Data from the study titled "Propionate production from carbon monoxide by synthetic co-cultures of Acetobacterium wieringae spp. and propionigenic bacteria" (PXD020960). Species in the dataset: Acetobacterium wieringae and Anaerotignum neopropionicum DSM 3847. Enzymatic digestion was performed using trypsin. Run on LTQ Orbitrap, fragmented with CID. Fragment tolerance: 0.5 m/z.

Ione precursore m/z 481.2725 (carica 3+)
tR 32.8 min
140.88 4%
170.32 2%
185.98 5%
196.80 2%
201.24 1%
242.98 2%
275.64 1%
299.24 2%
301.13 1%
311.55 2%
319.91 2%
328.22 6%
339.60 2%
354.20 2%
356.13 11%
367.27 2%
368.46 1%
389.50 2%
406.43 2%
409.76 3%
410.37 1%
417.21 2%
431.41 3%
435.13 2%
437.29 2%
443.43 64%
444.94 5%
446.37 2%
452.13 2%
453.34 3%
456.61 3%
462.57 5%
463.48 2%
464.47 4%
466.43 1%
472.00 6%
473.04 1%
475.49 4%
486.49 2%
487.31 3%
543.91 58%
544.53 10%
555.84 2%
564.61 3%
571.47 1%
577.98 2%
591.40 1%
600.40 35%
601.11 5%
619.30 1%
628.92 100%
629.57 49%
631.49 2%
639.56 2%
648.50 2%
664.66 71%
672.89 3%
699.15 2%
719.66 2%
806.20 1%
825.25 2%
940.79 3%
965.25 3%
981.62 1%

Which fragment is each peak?
m/z 486.49: y8^2
m/z 543.91: y9^2 +D
m/z 600.40: y10^2 +I
m/z 628.92: y11^2 +G
m/z 664.66: y12^2 +A
m/z 443.43: y12^3
m/z 185.98: b3 +GGA
m/z 356.13: b5 +GI
m/z 475.49: p-18^3

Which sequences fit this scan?
1. GGAGIDALRLELEK [high]

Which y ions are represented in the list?
y8, y9, y10, y11 and y12.

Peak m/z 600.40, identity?
m/z 600.40 is due to y10^2, that is, the last 10 residues (IDALRLELEK), charge 2+.

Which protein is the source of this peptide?
Small ribosomal subunit protein uS3 (rpsC, A0A1F2PKD2, Acetobacterium wieringae), residues 80 to 93.

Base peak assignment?
Assignment for m/z 628.92: y11^2, i.e. the last 11 residues (GIDALRLELEK), charge 2+.